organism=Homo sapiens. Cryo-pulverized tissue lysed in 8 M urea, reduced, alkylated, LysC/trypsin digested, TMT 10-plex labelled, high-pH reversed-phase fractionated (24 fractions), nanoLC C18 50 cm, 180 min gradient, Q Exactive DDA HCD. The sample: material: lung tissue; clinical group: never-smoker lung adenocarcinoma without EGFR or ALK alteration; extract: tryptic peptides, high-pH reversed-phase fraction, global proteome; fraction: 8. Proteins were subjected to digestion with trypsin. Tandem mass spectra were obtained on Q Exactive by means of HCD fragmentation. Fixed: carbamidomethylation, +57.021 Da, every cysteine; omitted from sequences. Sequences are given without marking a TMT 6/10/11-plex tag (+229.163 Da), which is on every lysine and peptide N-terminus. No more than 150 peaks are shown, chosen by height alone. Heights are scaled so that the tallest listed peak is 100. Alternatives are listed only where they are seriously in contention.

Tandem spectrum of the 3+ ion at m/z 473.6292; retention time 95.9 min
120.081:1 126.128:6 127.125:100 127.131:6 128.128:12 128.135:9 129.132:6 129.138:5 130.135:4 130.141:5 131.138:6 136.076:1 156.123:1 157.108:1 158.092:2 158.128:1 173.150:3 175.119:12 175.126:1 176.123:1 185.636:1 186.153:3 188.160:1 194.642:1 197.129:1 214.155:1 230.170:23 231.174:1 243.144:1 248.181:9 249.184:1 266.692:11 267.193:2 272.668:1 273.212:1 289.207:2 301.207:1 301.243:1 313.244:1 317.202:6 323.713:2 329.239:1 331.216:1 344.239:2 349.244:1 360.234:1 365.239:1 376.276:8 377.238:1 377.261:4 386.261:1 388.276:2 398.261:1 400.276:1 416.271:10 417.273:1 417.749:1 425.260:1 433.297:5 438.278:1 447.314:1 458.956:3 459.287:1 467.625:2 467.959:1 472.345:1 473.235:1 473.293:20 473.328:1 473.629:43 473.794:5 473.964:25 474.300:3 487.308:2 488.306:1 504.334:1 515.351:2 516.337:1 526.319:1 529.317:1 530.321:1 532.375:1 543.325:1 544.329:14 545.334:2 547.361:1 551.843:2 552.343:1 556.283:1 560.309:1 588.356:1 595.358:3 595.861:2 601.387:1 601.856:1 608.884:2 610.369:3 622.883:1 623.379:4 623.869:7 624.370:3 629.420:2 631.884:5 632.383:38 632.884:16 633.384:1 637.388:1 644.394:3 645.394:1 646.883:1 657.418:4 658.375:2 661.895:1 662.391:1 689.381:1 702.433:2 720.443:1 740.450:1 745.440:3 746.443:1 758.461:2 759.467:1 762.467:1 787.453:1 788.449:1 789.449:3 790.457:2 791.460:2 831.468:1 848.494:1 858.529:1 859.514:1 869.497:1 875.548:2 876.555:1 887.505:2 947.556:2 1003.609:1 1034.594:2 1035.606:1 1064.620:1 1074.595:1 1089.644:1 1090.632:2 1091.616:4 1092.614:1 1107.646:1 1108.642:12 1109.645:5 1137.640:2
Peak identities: y1 +R 175.12 | y2 +K 532.38 | y2^2 266.69 | y3^2 +E 331.22 | y4 +T 762.47 | y5 +L 875.55 | y5^2 438.28 | y6 +Q 1003.61 | y7^2 +V 551.84 | b1 +S 317.20 | b2 +V 416.27 | b3 +Q 544.33 | b4 +L 657.42 | b5 +T 758.46 | b6 +E 887.51 | b7^2 +K 622.88 | y1-H2O 157.11 | y1-NH3 158.09 | y2-NH3 515.35 | y3-NH3 644.39 | y4-NH3 745.44 | y5-NH3 858.53 | y7-NH3^2 543.33 | b2-H2O 398.26 | b3-H2O 526.32 | b5-H2O 740.45 | b6-H2O 869.50 | a1 289.21 | a2 388.28 | a3 516.34 | a4 629.42 | a6 859.51 | prec-H2O^3 467.63 | prec^3 473.63 | TEK internal 588.36 | cleaved tag 230.17 | reporter 126.13 | reporter 127.13 | reporter 127.13 | reporter 128.13 | reporter 128.14 | reporter 129.13 | reporter 129.14 | reporter 130.14 | reporter 130.14 | reporter 131.14 | y1 M+1 176.12 | cleaved tag M+1 231.17 | y2^2 M+1 267.19 | b2 M+1 417.27 | prec-H2O^3 M+1 467.96 | prec^3 M+1 473.96 | prec^3 M+2 474.30 | b3 M+1 545.33 | y7^2 M+1 552.34 | y3-NH3 M+1 645.39 | y4-NH3 M+1 746.44 | b5 M+1 759.47 | y5 M+1 876.56
Best match: SVQLTEKR
Confidence: 99%
Modifications: only the fixed ones
Chemical formula: C56[13C]8H113N15[15N]2O18
Calculated monoisotopic mass: 1417.8659 Da
Mass error: -0.1 ppm
Intensity explained: 61%
Bonds covered: 7 of 7
Neutral mass: 1417.866 Da
Residues whose order the peaks leave open: none